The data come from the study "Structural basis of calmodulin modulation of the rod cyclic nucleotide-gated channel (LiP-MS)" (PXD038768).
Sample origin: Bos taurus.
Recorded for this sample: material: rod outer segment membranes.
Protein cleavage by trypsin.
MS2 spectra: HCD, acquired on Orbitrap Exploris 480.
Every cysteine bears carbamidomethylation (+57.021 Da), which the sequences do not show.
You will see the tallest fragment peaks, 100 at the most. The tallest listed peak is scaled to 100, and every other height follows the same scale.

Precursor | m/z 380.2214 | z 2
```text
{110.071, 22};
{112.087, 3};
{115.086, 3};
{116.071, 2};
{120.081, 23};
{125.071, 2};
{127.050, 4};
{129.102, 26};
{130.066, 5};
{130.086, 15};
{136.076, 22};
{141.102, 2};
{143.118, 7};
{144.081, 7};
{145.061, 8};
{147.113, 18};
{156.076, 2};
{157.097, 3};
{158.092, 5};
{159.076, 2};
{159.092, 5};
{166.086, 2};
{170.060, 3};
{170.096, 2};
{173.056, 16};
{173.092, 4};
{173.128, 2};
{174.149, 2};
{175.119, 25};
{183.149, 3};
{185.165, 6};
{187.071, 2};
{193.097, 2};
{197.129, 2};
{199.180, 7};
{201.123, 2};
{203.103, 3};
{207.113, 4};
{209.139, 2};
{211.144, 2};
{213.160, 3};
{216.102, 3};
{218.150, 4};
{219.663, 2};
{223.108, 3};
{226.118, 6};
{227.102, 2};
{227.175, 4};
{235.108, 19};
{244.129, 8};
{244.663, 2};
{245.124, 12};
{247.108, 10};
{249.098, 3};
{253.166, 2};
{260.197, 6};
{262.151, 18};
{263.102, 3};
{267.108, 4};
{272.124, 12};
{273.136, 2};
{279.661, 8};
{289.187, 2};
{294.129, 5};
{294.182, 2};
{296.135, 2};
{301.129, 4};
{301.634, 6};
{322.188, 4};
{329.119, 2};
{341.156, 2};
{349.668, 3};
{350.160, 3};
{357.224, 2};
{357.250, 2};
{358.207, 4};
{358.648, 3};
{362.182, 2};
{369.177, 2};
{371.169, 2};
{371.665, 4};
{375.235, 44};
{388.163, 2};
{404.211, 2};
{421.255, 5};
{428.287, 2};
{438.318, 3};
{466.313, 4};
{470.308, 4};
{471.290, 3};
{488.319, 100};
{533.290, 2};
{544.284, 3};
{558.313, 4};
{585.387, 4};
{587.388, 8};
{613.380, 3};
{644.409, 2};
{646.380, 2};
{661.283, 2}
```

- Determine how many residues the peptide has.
  A total of 7 residues.

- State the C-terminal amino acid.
  Arginine, symbol R.

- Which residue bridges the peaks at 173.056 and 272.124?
  Taking the difference yields 99.068, in agreement with valine (V), residue mass 99.068.

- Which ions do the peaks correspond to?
  - y1 +R, 175.119
- y2 +S, 262.151
- y3 +L, 375.235
- y4 +L, 488.319
- y4^2, 244.663
- y5 +V, 587.388
- y6 +G, 644.409
- b2 +DG, 173.056
- b3 +V, 272.124
- y1-17, 158.092
- y2-17, 245.124
- y3-18, 357.224
- y3-17, 358.207
- y4-18, 470.308
- y4-17, 471.290
- a2, 145.061
- a3, 244.129
- GV-28 internal, 129.102
- GV internal, 157.097
- LS-28 internal, 173.128
- VL-28 internal, 185.165
- LL-28 internal, 199.180
- LS internal, 201.123
- VL internal, 213.160
- LL internal, 227.175
- immonium R-17, 112.087

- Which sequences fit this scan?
  1. DGVLLSR, probability 99%

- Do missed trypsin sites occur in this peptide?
  There are none.

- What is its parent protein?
  Tetraspanin-18 (TSPAN18, Q58CY8), residues 185 to 191.

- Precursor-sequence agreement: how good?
  The mass error is -0.5 ppm, as the calculated m/z is 380.2216.

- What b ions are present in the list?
  b2 and b3.